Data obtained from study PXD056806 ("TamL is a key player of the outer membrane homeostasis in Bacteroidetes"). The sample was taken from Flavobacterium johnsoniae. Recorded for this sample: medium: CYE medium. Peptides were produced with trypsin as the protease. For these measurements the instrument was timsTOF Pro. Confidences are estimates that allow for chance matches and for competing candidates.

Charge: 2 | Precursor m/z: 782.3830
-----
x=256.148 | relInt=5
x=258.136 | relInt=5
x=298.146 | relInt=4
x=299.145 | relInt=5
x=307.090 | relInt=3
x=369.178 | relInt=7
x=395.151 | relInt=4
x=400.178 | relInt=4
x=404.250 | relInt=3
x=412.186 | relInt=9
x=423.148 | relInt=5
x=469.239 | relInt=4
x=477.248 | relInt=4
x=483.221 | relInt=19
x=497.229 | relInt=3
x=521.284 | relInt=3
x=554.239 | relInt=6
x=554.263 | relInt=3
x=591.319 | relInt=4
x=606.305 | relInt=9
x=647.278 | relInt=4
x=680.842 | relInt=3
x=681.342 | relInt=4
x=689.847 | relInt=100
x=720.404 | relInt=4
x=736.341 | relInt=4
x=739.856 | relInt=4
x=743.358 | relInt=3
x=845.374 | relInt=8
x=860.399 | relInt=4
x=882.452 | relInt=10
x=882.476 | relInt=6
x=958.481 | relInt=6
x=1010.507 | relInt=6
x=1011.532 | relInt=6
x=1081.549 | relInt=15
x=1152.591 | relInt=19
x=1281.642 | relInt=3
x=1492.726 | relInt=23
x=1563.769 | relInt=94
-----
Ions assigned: 404.25: y3 | 606.31: y5 | 882.45: y7 | 1010.51: y8 | 1081.55: y9 | 1152.59: y10 | 1281.64: y11 | 689.85: y12^2 | 1492.73: y13 | 412.19: b4 | 483.22: b5 | 554.26: b6 | 845.37: b8 | 958.48: b9 | 680.84: y12-18^2 | 681.34: y12-17^2 | 395.15: b4-17 | 1563.77: precursor | 369.18: internal PEAA
Match: ANPEAAQYISDKEK
How sure: 0.99
Modified residues: none | Chemical formula: C67H106N18O25 | Precursor mass error: -4.0 ppm | Matched intensity: 79% | Cleavages seen: 10 of 13 | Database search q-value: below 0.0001 | Observed mass: 1562.751 Da | Order taken from the database: S10-D11, K12-K14